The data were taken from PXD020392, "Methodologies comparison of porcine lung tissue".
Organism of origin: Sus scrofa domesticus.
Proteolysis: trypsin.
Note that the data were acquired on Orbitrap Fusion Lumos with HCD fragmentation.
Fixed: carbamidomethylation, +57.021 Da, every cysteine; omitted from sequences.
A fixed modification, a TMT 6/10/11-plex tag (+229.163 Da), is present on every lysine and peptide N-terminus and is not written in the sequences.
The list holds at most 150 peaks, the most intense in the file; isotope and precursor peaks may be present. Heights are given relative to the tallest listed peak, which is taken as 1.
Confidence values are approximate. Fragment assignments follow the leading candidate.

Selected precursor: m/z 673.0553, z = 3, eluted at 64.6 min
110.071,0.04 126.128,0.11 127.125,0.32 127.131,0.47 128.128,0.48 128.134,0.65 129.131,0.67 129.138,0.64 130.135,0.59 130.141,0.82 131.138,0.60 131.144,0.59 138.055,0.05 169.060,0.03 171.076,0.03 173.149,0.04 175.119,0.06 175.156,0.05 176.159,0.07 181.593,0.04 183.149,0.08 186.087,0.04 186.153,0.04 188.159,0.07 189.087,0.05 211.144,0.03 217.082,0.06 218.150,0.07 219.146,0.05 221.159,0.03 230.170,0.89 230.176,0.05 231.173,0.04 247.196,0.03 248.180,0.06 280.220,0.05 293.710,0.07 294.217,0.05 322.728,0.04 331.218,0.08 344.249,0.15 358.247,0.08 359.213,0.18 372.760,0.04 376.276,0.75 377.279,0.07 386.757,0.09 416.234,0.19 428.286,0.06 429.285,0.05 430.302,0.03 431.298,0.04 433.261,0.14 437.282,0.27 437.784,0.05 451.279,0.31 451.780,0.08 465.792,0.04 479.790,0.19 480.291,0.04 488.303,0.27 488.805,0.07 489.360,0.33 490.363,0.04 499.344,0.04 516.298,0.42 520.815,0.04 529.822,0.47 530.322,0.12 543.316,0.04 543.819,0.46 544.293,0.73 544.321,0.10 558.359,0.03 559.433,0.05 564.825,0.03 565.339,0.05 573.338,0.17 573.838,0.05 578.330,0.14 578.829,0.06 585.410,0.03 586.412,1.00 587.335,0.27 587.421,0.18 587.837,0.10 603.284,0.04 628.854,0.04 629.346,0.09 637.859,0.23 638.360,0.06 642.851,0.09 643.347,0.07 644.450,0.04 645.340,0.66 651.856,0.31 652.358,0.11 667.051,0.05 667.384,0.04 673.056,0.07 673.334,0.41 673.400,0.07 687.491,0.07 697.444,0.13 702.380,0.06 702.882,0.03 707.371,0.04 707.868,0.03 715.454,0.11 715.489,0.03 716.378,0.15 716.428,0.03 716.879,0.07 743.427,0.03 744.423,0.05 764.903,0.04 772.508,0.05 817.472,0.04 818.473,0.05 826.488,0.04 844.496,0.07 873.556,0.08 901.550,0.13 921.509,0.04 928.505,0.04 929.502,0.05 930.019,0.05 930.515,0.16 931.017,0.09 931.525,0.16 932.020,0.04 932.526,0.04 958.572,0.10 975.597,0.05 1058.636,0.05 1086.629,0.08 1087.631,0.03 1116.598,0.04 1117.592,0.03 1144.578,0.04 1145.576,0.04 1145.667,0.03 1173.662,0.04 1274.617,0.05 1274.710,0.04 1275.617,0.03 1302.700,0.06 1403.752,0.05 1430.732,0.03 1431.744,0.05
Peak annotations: 376.28 is y(1) +K, 489.36 is y(2) +L, 586.41 is y(3) +P, 293.71 is y(3) 2+, 715.45 is y(4) +E, 844.50 is y(5) +E, 931.53 is y(6) +S, 1430.73 is y(12), 294.22 is b(1) 2+ +K, 644.45 is b(2) +G, 322.73 is b(2) 2+, 715.49 is b(3) +A, 358.25 is b(3) 2+, 772.51 is b(4) +G, 386.76 is b(4) 2+, 901.55 is b(5) +E, 451.28 is b(5) 2+, 958.57 is b(6) +G, 479.79 is b(6) 2+, 1086.63 is b(7) +Q, 543.82 is b(7) 2+, 1173.66 is b(8) +S, 587.34 is b(8) 2+, 1302.70 is b(9) +E, 651.86 is b(9) 2+, 1431.74 is b(10) +E, 716.38 is b(10) 2+, 764.90 is b(11) 2+ +P, 697.44 is y(4)-H2O, 826.49 is y(5)-H2O, 578.33 is b(8)-H2O 2+, 642.85 is b(9)-H2O 2+, 707.37 is b(10)-H2O 2+, 559.43 is a(1), 687.49 is a(3), 873.56 is a(5), 1058.64 is a(7), 1145.67 is a(8), 1274.71 is a(9), 1403.75 is a(10), 667.05 is parent-H2O 3+, 673.06 is parent 3+, 183.15 is int(PL-CO), 186.09 is int(GQ), 189.09 is int(SE-CO), 211.14 is int(PL), 217.08 is int(SE), 230.17 is cleaved tag, 126.13 is tag reporter, 127.13 is tag reporter, 127.13 is tag reporter, 128.13 is tag reporter, 128.13 is tag reporter, 129.13 is tag reporter, 129.14 is tag reporter, 130.14 is tag reporter, 130.14 is tag reporter, 131.14 is tag reporter, 131.14 is tag reporter, 231.17 is cleaved tag iso1, 377.28 is y(1) iso1, 451.78 is b(5) 2+ iso1, 480.29 is b(6) 2+ iso1, 490.36 is y(2) iso1, 544.32 is b(7) 2+ iso1, 578.83 is b(8)-H2O 2+ iso1, 587.42 is y(3) iso1, 587.84 is b(8) 2+ iso1, 643.35 is b(9)-H2O 2+ iso1, 652.36 is b(9) 2+ iso1, 667.38 is parent-H2O 3+ iso1, 707.87 is b(10)-H2O 2+ iso1, 716.88 is b(10) 2+ iso1, 932.53 is y(6) iso1, 1087.63 is b(7) iso1
Best match: KGAGEGQSEEPLK
Reliability: 0.99
Other contenders: none
PTMs: only the fixed ones
Monoisotopic mass: 2016.1460 Da
Mass error: -1.0 ppm
Share of listed intensity explained: 66%
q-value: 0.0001
Stretches of unproven order: none